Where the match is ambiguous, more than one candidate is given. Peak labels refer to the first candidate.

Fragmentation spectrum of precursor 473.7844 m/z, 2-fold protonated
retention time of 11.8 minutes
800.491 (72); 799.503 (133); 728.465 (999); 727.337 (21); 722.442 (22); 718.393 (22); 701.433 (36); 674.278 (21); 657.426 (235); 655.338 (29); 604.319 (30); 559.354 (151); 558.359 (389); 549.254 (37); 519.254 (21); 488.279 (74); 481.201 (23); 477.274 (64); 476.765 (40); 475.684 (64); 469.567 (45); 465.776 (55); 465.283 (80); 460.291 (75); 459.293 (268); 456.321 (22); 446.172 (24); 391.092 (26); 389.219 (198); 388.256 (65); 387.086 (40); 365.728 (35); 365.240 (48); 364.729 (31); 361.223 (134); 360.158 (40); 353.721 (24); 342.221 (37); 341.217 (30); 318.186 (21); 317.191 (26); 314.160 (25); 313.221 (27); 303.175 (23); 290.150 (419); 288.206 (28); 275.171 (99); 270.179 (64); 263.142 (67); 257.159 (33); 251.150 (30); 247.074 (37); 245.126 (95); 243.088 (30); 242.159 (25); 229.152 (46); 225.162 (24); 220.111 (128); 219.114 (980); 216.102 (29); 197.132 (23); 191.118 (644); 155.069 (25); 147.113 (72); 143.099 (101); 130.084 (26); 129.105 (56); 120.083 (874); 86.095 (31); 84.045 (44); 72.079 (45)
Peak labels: 147.11 -> y1 +K | 275.17 -> y2 +Q | 388.26 -> y3 +L | 459.29 -> y4 +A | 558.36 -> y5 +V | 657.43 -> y6 +V | 728.47 -> y7 +A | 799.50 -> y8 +A | 219.11 -> b2 +FA | 290.15 -> b3 +A | 389.22 -> b4 +V | 130.08 -> y1-NH3 | 257.16 -> y2-H2O | 191.12 -> a2 | 361.22 -> a4 | 465.28 -> prec-NH3++ | 270.18 -> internal AVV | 341.22 -> internal AAVV | 72.08 -> immonium V | 84.05 -> immonium Q-NH3 | 86.10 -> immonium L/I | 120.08 -> immonium F
Best candidate: FAAVVALQK
Probability correct: 99%
Molecular formula: C45H75N11O11
Mass error: -11.1 ppm
Organism: Pseudomonas putida
Observed mass: 945.554 Da
Order not fixed by the main ion series: none

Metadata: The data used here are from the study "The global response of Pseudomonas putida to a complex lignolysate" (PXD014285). organism=Pseudomonas putida KT2440. Cell pellet proteins extracted, quantified by BioRad DC assay, reduced, alkylated, trypsin digested; 20 ug peptides analysed on Agilent 1290 UHPLC coupled to 6550 iFunnel Q-TOF. The sample: strain: KT2440; material: cell pellet; time: 10 hours. Digestion: trypsin. Source instrument: 6550 iFunnel Q-TOF LC/MS.